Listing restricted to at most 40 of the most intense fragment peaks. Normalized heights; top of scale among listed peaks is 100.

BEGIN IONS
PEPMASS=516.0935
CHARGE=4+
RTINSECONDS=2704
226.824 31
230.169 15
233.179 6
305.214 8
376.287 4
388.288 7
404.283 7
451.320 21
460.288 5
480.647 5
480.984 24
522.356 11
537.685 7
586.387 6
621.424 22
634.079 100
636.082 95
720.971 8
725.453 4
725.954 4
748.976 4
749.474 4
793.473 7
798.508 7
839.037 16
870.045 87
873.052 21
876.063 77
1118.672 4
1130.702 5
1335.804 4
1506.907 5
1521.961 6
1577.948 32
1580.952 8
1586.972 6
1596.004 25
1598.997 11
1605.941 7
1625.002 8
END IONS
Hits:
1. (tmtpro)-VK(tmtpro)K(tmtpro)GDVAK(tmtpro) (prob. 99%)
Modifications: a TMTpro tag on the N-terminus, a TMTpro tag on K2, a TMTpro tag on K3 and a TMTpro tag on K8
Chemical formula: C69[13C]28H169N15[15N]8O23
Mass error: -0.7 ppm
Protein match: Large ribosomal subunit protein uL14 (rplN, Q6MJ24)
Position in protein: 52-59
Species: Bdellovibrio bacteriovorus
Precursor neutral mass: 2060.345 Da
Residues whose order the peaks leave open: G4-D5
Peaks accounted for: 480.984 = b5³⁺, 621.424 = y3, 451.320 = y1, 522.356 = y2, 305.214 = tag ion, 720.971 = b5²⁺, 404.283 = b1, 793.473 = y5, 537.685 = b7³⁺, 376.287 = a1

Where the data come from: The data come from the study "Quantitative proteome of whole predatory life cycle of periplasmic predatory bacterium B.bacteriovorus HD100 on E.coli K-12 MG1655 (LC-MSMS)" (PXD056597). Material from Bdellovibrio bacteriovorus HD100 was analysed. Sample details: strain: HD100 and K-12 MG1655; material: cell pellet; genotype: wild type; medium: Ca/HEPES buffer. The protease here was trypsin. Data acquired on Orbitrap Fusion Lumos.